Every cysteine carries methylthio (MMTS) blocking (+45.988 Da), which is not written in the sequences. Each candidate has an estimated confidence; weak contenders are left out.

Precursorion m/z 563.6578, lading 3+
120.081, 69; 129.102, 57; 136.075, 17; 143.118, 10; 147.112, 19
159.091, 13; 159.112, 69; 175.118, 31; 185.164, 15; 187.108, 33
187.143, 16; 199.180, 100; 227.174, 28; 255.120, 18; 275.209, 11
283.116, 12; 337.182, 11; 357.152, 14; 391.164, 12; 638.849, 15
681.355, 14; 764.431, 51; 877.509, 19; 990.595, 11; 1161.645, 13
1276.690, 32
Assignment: LLSVDGNLLNFEVKK, 0.99
Modifications: none
Elemental formula: C77H129N19O23
Theoretical neutral mass: 1687.9509 Da
Precursor mass error: +0.4 ppm
Cleavages seen: 8 of 14
Source protein: Nucleoporin NUP133 (NUP133, P36161)
Observed mass: 1687.952 Da
Residues the ladder does not order: S3-V4, G6-N7, N10-V13
Interpreted peaks: 120.081 [F immonium], 129.102 [y1-18], 147.112 [y1], 159.112 [internal-SV-28], 187.108 [internal-SV], 199.180 [a2], 227.174 [b2], 275.209 [y2], 638.849 [y11^2], 681.355 [b7-18], 764.431 [y6], 877.509 [y7], 990.595 [y8], 1161.645 [y10], 1276.690 [y11]

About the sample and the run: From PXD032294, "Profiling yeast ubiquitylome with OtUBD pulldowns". Taxonomy: Saccharomyces cerevisiae. Enzymatic digestion was performed using trypsin. Spectra were acquired on Q Exactive.